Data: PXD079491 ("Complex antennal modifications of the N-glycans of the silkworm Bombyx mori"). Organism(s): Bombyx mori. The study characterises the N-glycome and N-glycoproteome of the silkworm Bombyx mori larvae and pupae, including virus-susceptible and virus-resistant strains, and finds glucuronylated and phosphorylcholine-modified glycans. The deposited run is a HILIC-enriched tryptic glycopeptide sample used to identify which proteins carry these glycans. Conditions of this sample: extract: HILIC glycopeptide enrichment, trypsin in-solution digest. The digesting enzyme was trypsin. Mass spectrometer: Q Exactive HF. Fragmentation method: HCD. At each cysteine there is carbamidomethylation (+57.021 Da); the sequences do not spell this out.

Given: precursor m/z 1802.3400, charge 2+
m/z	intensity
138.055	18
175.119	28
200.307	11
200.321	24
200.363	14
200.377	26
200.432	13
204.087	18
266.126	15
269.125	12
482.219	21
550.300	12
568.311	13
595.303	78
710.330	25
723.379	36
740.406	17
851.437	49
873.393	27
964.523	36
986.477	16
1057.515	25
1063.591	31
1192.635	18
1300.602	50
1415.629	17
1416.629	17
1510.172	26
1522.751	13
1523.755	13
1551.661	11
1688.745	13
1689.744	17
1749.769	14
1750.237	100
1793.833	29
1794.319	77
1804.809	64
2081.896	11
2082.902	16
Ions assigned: y1 (175.119), y3 (482.219), y4 (595.303), y5 (710.330), y6 (873.393), y7 (986.477), y8 (1057.515), y10 (1300.602), y11 (1415.629), y13 (1688.745), y16 (2081.896), b7 (723.379), b8 (851.437), b9 (964.523), b10 (1063.591), b11 (1192.635), b14 (1522.751), b3-H2O (269.125), b6-H2O (568.311), internal HQ (266.126), y11 13C (1416.629), b14 13C (1523.755), y13 13C (1689.744), y16 13C (2082.902)
Possible sequences: {"NATLSVHQLVENTDETYCIDNEALYDICFR": "secure"}
Formula: C154H235N41O55S2 | Theoretical neutral mass: 3602.6294 Da | Error: +10.0 ppm | Share of listed intensity explained: 56% | Cleavages seen: 16 of 29